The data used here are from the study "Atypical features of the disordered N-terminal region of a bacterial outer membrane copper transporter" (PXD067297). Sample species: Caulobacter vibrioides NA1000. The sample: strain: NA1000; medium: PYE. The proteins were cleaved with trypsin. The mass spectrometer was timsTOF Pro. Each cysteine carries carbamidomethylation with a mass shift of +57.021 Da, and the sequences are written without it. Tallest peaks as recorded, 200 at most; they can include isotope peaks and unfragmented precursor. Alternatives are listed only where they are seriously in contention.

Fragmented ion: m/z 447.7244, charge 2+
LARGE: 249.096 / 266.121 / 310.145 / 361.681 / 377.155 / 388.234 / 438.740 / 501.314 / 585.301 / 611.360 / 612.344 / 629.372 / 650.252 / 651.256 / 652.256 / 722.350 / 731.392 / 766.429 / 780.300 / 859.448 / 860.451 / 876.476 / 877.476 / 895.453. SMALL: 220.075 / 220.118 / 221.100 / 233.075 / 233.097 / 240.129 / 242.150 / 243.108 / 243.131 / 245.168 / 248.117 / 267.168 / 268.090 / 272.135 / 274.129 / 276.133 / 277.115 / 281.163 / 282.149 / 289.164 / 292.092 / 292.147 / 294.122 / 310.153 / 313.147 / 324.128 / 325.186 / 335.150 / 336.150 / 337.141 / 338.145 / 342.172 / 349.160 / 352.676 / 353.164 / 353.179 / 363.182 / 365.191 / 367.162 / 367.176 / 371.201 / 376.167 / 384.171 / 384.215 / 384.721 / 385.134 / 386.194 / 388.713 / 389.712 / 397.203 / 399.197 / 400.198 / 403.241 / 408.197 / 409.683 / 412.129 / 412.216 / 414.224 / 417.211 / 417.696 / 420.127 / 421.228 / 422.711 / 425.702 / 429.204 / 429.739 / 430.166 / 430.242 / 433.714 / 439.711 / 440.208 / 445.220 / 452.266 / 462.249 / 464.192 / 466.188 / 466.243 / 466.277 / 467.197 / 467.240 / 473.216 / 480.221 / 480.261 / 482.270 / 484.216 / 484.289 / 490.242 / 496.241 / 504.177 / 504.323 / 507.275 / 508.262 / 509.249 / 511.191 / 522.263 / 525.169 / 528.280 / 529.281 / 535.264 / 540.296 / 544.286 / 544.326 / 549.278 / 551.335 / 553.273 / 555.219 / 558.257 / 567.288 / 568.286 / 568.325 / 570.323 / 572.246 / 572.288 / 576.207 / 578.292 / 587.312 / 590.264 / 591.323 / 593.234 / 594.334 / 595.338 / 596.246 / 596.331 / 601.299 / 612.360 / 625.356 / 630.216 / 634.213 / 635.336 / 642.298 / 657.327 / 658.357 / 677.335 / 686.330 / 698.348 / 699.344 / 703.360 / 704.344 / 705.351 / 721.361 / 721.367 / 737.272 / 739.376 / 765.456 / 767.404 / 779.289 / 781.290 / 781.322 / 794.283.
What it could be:
- ATHGVSVSH (secure, 99%)
Modifications: none
Formula: C37H59N13O13
Monoisotopic mass: 893.4355 Da
Precursor error: -1.4 ppm
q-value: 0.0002
Protein: Large ribosomal subunit protein uL3 (rplC, Q9A8V3)
Precursor neutral mass: 893.434 Da
Cleavage: one end was not made by the enzyme
Residues the ladder does not order: A1-T2
Peak annotations:
243.108: y2
310.153: b3
342.172: y3
349.160: b4-H2O
352.676: y7-H2O++
353.179: y7-H2O++ isotope
361.681: y7++
367.176: b4
429.204: y4
466.243: b5
528.280: y5
535.264: b6-H2O
553.273: b6
567.288: y6-H2O
568.286: y6-H2O isotope
585.301: y6
704.344: y7-H2O
705.351: y7-H2O isotope
721.367: b8-H2O
722.350: y7
739.376: b8